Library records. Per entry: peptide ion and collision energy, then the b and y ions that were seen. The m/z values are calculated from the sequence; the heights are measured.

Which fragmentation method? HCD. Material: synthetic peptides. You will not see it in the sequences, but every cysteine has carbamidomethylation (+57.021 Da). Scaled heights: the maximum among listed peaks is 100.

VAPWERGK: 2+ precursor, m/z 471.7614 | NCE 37
147.113 1 y(1)+
171.113 13 b(2)+
204.134 1 y(2)+
268.166 1 b(3)+
338.182 4 y(5)++
360.235 9 y(3)+
386.709 100 y(6)++
422.227 6 y(7)++
454.245 1 b(4)+
489.278 33 y(4)+
675.357 79 y(5)+
739.389 1 b(6)+
772.410 45 y(6)+
796.410 1 b(7)+
843.447 4 y(7)+

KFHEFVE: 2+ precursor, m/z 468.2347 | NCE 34
148.060 100 y(1)+
247.129 31 y(2)+
271.640 13 b(4)++
276.171 6 b(2)+
345.174 44 b(5)++
394.197 1 y(3)+
394.708 16 b(6)++
413.230 16 b(3)+
542.272 35 b(4)+
660.299 5 y(5)+
689.341 52 b(5)+
788.409 11 b(6)+
807.367 1 y(6)+

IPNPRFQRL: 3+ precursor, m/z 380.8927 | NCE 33
132.102 1 y(1)+
211.144 1 b(2)+
288.203 1 y(2)+
360.219 1 y(5)++
408.746 28 y(6)++
416.262 2 y(3)+
465.767 25 y(7)++
505.288 1 b(8)++
514.293 100 y(8)++
563.330 7 y(4)+
816.484 1 y(6)+

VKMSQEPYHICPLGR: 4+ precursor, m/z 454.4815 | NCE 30
175.119 16 y(1)+
221.642 3 y(4)++
228.171 13 b(2)+
232.140 32 y(2)+
345.224 7 y(3)+
352.176 4 b(6)++
359.211 4 b(3)+
371.527 12 y(9)+++
426.729 78 y(7)++
442.277 57 y(4)+
508.261 30 y(8)++
556.787 100 y(9)++
572.617 10 y(14)+++
574.302 11 b(5)+
602.308 89 y(5)+
687.321 3 b(11)++
703.344 4 b(6)+
715.392 55 y(6)+
728.854 17 y(12)++
794.374 4 y(13)++
852.451 22 y(7)+
1015.514 4 y(8)+